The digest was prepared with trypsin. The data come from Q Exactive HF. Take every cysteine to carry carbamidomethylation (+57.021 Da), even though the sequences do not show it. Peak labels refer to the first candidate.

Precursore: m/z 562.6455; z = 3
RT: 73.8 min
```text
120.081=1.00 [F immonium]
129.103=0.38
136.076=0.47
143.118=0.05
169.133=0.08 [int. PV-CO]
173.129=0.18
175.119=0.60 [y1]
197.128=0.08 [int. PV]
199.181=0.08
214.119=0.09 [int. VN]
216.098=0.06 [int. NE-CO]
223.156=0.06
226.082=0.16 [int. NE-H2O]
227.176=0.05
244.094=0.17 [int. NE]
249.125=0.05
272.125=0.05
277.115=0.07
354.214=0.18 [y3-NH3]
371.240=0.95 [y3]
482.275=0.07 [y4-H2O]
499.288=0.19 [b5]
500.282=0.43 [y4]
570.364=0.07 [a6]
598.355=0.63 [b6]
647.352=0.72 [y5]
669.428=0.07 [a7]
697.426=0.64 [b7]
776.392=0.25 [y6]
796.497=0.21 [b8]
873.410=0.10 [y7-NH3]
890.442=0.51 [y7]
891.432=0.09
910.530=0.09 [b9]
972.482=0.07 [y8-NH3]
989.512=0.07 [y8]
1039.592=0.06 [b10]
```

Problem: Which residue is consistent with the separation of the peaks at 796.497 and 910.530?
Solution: A residue mass of 114.043, that of asparagine (N), matches the observed gap of 114.033.

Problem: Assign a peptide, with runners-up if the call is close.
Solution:
1) KGLAEVVVNEFEPVR, 0.99

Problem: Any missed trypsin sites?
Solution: 1 missed: after K1.